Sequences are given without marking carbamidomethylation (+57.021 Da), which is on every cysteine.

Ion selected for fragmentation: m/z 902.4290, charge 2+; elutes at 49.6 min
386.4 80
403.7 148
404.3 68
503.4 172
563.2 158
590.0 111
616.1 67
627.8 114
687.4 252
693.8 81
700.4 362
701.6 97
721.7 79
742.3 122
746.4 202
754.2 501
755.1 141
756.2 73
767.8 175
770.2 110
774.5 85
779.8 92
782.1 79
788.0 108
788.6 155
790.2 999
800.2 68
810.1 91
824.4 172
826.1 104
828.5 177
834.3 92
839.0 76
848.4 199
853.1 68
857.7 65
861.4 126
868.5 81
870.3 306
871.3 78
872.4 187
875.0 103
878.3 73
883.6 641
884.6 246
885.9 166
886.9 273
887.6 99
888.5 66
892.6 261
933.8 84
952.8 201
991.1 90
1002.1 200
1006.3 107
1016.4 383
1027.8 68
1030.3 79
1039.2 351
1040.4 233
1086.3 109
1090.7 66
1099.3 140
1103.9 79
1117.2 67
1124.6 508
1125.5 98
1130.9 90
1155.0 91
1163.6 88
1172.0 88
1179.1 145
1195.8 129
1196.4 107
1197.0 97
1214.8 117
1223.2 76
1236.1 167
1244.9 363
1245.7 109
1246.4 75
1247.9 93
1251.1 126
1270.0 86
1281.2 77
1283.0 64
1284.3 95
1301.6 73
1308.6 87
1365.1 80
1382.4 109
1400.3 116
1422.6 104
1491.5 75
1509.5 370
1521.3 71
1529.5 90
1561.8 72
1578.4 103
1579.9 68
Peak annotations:
- y4+, 404.3
- y5+, 503.4
- y6+, 616.1
- y7+, 687.4
- y12+, 1308.6
- y13+, 1422.6
- y14+, 1509.5
- b9+, 1117.2
- b11+, 1301.6
- b13+, 1529.5
- b6-H2O+, 770.2
- b9-H2O+, 1099.3
- b8+ or y10+, 1016.4
Assignment: FM(+15.99)SNEYDLTALVEAGK
Est. probability: 99%
Formula: C79H122N18O28S | Calculated monoisotopic mass: 1802.8397 Da | Backbone bonds with an ion: 8 of 15 | Neutral mass: 1802.843 Da | Residues whose order the peaks leave open: F1-M2, E5-T9, A14-K16

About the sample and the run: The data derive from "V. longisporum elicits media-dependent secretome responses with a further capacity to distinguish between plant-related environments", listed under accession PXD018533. The sample was taken from Verticillium longisporum. The sample: strain: Vl43; material: culture supernatant (exoproteome); medium: simulated xylem medium; time: 4 days in test medium after 4 days pre-culture. The proteins underwent trypsin digestion. Mass spectrometer LTQ Orbitrap Velos, fragmentation CID. Low-resolution MS/MS; allow 0.5 m/z on fragment masses.